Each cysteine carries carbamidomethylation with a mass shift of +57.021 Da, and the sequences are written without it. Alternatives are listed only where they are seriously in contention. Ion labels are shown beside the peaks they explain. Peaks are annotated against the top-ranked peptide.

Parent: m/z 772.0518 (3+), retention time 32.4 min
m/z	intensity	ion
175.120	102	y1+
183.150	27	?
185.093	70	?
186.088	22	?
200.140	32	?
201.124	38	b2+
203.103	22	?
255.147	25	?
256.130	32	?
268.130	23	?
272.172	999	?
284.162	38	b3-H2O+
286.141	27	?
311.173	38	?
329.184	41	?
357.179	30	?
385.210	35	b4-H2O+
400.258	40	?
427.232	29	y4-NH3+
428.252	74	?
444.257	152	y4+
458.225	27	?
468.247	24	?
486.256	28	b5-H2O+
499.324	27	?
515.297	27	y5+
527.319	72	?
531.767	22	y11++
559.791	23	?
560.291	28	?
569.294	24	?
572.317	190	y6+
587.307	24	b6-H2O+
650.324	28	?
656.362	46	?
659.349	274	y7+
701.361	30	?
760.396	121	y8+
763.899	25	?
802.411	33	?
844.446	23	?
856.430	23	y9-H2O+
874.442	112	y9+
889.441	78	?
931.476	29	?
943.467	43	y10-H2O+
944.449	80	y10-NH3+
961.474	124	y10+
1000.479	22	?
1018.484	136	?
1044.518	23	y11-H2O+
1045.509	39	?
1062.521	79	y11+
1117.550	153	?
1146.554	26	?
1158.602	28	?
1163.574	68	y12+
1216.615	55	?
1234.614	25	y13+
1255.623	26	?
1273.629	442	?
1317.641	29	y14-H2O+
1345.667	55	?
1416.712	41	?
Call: LSTTTTTTTATATTSNTSGAPATR
Est. probability: 99%
Chemical formula: C92H160N28O41 | Calculated monoisotopic mass: 2313.1296 Da | Precursor error: +1.7 ppm | Bonds covered: 12 of 23 | Protein: D-xylose 1-dehydrogenase (NADP(+), D-xylono-1,5-lactone-forming) (CHLRE_01g003200v5, A0A2K3E4U2) | Protein positions: 354-377 | Species: Chlamydomonas reinhardtii | Observed mass: 2313.134 Da

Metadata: Taxon: Chlamydomonas reinhardtii. Mildly lysed cells crosslinked with DMTMM, thylakoids purified and separated by BN-PAGE; LHL4 bands excised, re-crosslinked, in-gel digested; 180 min LC gradient, Orbitrap Exploris 480, stepped HCD, charge 3-8. The peptides result from digestion with trypsin. Instrument = Orbitrap Exploris 480.